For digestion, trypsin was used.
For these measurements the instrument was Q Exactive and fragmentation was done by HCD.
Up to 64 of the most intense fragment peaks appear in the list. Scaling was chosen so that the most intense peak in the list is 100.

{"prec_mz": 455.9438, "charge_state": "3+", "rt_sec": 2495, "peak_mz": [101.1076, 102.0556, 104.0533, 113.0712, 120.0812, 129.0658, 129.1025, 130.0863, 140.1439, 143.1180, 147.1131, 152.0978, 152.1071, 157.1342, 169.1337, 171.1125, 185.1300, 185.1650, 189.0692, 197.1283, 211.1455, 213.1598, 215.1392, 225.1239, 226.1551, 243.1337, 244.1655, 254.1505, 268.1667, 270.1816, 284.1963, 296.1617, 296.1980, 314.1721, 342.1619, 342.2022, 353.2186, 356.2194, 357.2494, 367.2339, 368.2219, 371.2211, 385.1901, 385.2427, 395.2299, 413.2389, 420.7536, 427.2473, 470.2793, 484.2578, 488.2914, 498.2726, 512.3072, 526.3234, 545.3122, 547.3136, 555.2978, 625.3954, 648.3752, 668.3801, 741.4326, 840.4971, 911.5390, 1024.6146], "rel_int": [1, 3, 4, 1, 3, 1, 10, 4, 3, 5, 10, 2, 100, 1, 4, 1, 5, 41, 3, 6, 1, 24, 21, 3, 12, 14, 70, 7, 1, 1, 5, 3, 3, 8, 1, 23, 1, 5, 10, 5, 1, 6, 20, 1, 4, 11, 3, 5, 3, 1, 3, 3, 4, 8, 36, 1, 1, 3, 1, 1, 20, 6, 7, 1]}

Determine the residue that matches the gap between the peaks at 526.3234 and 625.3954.
The peaks are 99.0720 apart, matching valine (V) with residue mass 99.0684.

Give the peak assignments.
147.1131 -> y(1) +K | 244.1655 -> y(2) +P | 357.2494 -> y(3) +L | 488.2914 -> y(4) +M | 545.3122 -> y(5) +G | 741.4326 -> y(6) +K[Crotonyl] | 371.2211 -> y(6)++ | 840.4971 -> y(7) +V | 420.7536 -> y(7)++ | 911.5390 -> y(8) +A | 1024.6146 -> y(9) +I | 213.1598 -> b(2) +VI | 342.2022 -> b(3) +E | 526.3234 -> b(5) +IA | 625.3954 -> b(6) +V | 129.1025 -> y(1)-H2O | 130.0863 -> y(1)-NH3 | 226.1551 -> y(2)-H2O | 470.2793 -> y(4)-H2O | 185.1650 -> a(2) | 143.1180 -> int AV-CO | 157.1342 -> int IA-CO | 171.1125 -> int AV | 185.1300 -> int IA | 189.0692 -> int GM | 211.1455 -> int LP | 215.1392 -> int IE-CO | 225.1239 -> int IE-H2O | 243.1337 -> int IE | 254.1505 -> int K[Crotonyl]G | 284.1963 -> int IAV | 296.1617 -> int EIA-H2O | 296.1980 -> int VK[Crotonyl] | 314.1721 -> int EIA | 353.2186 -> int VK[Crotonyl]G | 356.2194 -> int IEI | 367.2339 -> int AVK[Crotonyl] | 385.1901 -> int K[Crotonyl]GM | 413.2389 -> int EIAV | 484.2578 -> int VK[Crotonyl]GM | 498.2726 -> int K[Crotonyl]GML | 101.1076 -> immonium K | 102.0556 -> immonium E | 104.0533 -> immonium M

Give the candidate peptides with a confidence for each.
VIEIAVK[Crotonyl]GMLPK
Certainty: 99%
Competing matches: -

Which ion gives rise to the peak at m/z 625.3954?
That peak, m/z 625.3954, is b(6): the first 6 residues (VIEIAV), charge 1+.

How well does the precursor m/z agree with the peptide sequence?
Theory gives m/z 455.9440; the error is then -0.4 ppm.

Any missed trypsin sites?
No.